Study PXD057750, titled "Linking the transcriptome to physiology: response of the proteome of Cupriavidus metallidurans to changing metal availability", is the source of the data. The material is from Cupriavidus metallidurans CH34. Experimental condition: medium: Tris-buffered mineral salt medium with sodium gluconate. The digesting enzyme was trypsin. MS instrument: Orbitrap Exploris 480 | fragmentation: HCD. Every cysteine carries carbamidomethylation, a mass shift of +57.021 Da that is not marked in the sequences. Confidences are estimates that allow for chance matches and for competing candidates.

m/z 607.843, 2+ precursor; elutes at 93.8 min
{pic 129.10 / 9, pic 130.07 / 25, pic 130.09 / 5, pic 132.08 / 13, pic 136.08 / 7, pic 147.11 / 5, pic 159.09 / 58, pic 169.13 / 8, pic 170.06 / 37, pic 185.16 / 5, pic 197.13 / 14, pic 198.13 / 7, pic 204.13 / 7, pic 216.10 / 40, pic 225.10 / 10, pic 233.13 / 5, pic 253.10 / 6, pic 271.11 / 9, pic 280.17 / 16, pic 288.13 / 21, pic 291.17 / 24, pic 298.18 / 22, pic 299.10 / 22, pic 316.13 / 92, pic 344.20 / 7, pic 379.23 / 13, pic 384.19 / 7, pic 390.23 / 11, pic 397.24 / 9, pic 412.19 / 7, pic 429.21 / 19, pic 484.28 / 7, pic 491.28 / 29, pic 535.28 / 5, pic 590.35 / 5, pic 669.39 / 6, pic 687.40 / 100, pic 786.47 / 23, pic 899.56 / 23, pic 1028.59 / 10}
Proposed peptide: WEIVPVTVSGK (confident, 99%)
PTMs: none | Protein match: Acetyl-CoA acetyltransferase (atoB, Q1LS84) | Location: 200-210 | Observed mass: 1213.671 Da | Stretches of unproven order: none
Assigned peaks:
* 147.11 = y1
* 204.13 = y2
* 291.17 = y3
* 390.23 = y4
* 491.28 = y5
* 590.35 = y6
* 687.40 = y7
* 344.20 = y7++
* 786.47 = y8
* 899.56 = y9
* 1028.59 = y10
* 316.13 = b2
* 429.21 = b3
* 129.10 = y1-H2O
* 130.09 = y1-NH3
* 669.39 = y7-H2O
* 288.13 = a2
* 169.13 = internal-VP-CO
* 197.13 = internal-VP
* 280.17 = internal-PVT-H2O
* 298.18 = internal-PVT
* 397.24 = internal-VPVT
* 484.28 = internal-PVTVS
* 159.09 = imm W